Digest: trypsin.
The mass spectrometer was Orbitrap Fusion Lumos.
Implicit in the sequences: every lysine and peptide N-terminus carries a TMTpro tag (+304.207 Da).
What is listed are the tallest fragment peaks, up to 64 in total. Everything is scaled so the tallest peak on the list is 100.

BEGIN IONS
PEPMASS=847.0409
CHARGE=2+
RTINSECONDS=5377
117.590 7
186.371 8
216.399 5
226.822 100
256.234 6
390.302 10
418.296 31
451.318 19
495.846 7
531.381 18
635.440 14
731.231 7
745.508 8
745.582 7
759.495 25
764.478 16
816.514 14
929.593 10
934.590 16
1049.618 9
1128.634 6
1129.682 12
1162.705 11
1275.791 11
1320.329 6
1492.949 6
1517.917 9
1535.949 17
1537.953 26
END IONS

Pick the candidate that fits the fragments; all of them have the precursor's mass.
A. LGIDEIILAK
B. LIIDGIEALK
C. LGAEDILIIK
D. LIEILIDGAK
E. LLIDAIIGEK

B, sequence LIIDGIEALK. Matching b and y ions: 4 for A, 13 for B, 4 for C, 5 for D and 8 for E.

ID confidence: firm, 99%
Assigned peaks: 451.318 is y1; 635.440 is y3; 764.478 is y4; 934.590 is y6; 1049.618 is y7; 1162.705 is y8; 1275.791 is y9; 418.296 is b1; 531.381 is b2; 759.495 is b4; 816.514 is b5; 929.593 is b6; 1129.682 is b8; 390.302 is a1